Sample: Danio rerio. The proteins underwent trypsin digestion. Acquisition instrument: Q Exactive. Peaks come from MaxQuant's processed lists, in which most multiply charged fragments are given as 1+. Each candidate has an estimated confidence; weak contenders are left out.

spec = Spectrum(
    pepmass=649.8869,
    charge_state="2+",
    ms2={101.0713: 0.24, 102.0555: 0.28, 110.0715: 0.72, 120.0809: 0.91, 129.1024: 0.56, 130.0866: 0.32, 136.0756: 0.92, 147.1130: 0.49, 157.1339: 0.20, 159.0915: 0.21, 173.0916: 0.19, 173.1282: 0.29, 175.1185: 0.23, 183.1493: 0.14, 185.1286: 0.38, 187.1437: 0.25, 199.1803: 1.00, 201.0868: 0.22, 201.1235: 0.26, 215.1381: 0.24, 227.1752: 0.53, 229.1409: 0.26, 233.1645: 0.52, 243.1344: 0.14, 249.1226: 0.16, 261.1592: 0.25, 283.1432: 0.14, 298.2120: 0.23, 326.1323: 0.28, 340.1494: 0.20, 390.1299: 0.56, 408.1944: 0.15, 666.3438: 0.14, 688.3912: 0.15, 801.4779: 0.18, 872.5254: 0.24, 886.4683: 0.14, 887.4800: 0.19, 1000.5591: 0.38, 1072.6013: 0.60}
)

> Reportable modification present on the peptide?
No, nothing to report.

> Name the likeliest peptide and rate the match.
LLAEALNQVSLK
Est. probability: 0.99

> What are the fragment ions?
147.1130 (y1), 688.3912 (y6), 801.4779 (y7), 872.5254 (y8), 1072.6013 (y10), 227.1752 (b2), 298.2120 (b3), 129.1024 (y1-H2O), 130.0866 (y1-NH3), 199.1803 (a2), 101.0713 (Q immonium), 102.0555 (E immonium)

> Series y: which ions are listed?
y1, y6, y7, y8 and y10.

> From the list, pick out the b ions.
b2 and b3.